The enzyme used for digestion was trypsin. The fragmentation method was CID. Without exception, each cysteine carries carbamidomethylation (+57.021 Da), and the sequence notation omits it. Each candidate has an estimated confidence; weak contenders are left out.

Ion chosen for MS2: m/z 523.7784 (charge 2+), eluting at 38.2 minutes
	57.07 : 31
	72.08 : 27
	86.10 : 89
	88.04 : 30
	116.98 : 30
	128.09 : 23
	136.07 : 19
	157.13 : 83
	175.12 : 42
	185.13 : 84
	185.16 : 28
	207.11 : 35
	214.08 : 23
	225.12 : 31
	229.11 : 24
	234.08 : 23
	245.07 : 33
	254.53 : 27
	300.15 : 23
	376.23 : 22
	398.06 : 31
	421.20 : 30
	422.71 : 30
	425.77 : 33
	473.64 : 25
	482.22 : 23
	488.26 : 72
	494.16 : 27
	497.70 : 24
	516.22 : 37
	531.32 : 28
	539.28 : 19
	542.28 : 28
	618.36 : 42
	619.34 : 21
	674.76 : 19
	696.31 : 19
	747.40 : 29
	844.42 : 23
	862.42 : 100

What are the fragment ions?
175.12 [y1], 531.32 [y5], 618.36 [y6], 747.40 [y7], 862.42 [y8], 488.26 [y9++], 185.13 [b2], 300.15 [b3], 516.22 [b5], 844.42 [y8-H2O], 422.71 [y8-H2O++], 157.13 [a2], 72.08 [immonium V], 86.10 [immonium L/I], 88.04 [immonium D]

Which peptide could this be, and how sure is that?
* ALDESGVLSR 0.99

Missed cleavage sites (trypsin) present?
No missed sites.

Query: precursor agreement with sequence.
Taking 523.7775 as the calculated m/z, the error equals +1.8 ppm.

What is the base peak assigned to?
m/z 862.42 is labelled y8, which refers to the last 8 residues (DESGVLSR), charge 1+.